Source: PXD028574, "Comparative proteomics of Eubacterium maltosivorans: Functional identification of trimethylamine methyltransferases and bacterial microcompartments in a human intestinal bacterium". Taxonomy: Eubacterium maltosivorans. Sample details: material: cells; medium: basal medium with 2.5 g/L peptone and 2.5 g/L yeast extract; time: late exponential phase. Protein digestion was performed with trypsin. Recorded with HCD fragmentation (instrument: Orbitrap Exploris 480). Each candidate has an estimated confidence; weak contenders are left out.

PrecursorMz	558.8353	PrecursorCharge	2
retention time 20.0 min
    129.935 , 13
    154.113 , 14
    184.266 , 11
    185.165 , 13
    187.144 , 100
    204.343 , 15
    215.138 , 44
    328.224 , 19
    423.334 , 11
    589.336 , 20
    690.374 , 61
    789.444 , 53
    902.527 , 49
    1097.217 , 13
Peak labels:
y7	589.336
y8 +T	690.374
y9 +V	789.444
y10 +I	902.527
b2 +TI	215.138
b3 +I	328.224
a2	187.144
Likeliest peptide: TIIVTGLSGAGK 0.90
Formula: C49H89N13O16
Calculated monoisotopic mass: 1115.6550 Da
Mass error: +0.9 ppm
Source protein: RNase adapter RapZ (CPZ25_008430, A0A4V1GLY0)
Species: Eubacterium maltosivorans
Observed mass: 1115.656 Da
Residues whose order the peaks leave open: T1-I2, G6-K12